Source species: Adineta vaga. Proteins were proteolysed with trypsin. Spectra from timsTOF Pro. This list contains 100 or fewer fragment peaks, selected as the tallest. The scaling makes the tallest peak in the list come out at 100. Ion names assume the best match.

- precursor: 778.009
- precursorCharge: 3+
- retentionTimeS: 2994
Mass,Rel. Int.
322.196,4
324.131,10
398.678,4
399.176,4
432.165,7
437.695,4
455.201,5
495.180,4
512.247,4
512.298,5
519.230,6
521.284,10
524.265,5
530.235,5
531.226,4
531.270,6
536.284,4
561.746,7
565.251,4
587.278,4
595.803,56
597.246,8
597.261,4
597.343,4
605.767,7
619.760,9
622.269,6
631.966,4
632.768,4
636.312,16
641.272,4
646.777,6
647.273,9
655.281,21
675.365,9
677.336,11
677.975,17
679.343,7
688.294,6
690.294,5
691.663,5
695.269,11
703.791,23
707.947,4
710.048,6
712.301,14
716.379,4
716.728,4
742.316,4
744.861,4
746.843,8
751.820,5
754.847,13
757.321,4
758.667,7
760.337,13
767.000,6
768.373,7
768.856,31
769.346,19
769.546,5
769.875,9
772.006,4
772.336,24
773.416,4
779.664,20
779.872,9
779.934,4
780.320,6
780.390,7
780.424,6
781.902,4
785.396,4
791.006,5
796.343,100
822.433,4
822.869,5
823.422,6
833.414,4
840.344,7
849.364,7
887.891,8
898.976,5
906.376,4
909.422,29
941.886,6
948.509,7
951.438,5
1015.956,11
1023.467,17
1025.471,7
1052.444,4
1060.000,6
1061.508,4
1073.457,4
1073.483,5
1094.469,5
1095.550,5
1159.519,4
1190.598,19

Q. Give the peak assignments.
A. 521.284 (y4); 636.312 (y5 +D); 796.343 (y6 +C(cam)); 398.678 (y6^2+); 909.422 (y7 +I); 1023.467 (y8 +N); 512.247 (y8^2+); 822.869 (y13^2+); 951.438 (y15^2+ +KE); 1015.956 (y16^2+ +E); 1073.483 (y17^2+ +D); 688.294 (b5); 619.760 (b9^2+); 655.281 (b10^2+ +A); 712.301 (b11^2+ +N); 768.856 (b12^2+ +I); 906.376 (b14^2+ +C(cam)D); 941.886 (b15^2+ +A); 1073.457 (b8-H2O); 646.777 (b10-NH3^2+); 703.791 (b11-NH3^2+); 760.337 (b12-NH3^2+); 840.344 (b13-NH3^2+); 772.006 (precursor-H2O^3+); 772.336 (precursor-NH3^3+); 647.273 (b10-NH3^2+ isotope)

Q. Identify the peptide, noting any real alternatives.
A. WDEKEKDC(cam)FANIC(cam)DAQFR
Confidence in the match: confident

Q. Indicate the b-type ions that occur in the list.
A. b5, b9, b10, b11, b12, b14 and b15.